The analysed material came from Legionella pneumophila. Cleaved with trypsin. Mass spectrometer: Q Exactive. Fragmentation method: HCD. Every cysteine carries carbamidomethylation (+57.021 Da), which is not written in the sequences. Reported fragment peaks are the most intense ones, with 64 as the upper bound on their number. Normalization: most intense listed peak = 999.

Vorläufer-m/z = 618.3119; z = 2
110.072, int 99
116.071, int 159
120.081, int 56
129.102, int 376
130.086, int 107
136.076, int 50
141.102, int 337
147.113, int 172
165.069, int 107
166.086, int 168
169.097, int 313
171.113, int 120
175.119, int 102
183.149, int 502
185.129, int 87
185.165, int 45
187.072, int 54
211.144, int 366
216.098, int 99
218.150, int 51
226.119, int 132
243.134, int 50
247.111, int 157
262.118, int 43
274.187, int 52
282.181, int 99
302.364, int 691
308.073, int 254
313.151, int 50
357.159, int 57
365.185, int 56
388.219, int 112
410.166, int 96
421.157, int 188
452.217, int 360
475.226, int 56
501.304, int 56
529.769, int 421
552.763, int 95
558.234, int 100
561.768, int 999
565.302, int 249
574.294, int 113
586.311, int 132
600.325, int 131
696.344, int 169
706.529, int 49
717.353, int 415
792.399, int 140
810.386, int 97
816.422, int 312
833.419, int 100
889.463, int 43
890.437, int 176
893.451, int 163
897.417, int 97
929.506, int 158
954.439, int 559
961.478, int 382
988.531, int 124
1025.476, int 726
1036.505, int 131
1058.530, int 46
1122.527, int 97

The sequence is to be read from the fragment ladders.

Precursor m/z 618.3119, charge 2+, neutral mass 1234.609 Da.

y-ion ladder, read starting at the C-terminus, from H2O plus a proton (19.018):
y1 147.113: +128.095 = K
y2 218.150: +71.037 = A
y3 365.185: +147.035 = M(+15.99)
y4 452.217: +87.032 = S
y5 565.302: +113.085 = L/I
y6 696.344: +131.042 = M
y7 810.386: +114.042 = N
y8 897.417: +87.031 = S
y9 954.439: +57.022 = G
y10 1025.476: +71.037 = A
y11 1122.527: +97.051 = P
Between the last y ion and the whole peptide (MH+): 113.09 = L/I

b ions: N-terminus first, starting mass one proton (1.007):
b2 211.144: +210.137 = tentatively L/I + P, order unknown
b3 282.181: +71.037 = A

The spectrum is assigned to LPAGSNMISM[Oxidation]AK, calculated mass 1234.605 Da. These steps cannot tell L from I.

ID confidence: 0.99
Identified fragments: y(11)++ 561.768 | y(10)+ 1025.476 | y(9)+ 954.439 | a(2)+ 183.149 | y(11)-CH4SO++ 529.769 | y(10)-CH4SO+ 961.478 | y(1)-H2O+ 129.102 | b(2)+ 211.144 | y(4)+ 452.217 | y(5)+ 565.302 | y(9)-CH4SO+ 890.437 | y(1)+ 147.113 | y(6)+ 696.344 | precursor-CH4SO++ 586.311 | int(PAG) 226.119 | y(4)-CH4SO+ 388.219 | y(1)-NH3+ 130.086 | y(8)-CH4SO+ 833.419 | int(PAGSNM) 558.234 | b(3)+ 282.181 | int(AGS) 216.098 | y(11)+ 1122.527 | y(7)+ 810.386 | y(8)+ 897.417 | y(11)-H2O++ 552.763 | y(3)+ 365.185 | y(5)-CH4SO+ 501.304 | y(2)+ 218.150 | int(PAGS) 313.151 | y(11)-CH4SO+ 1058.530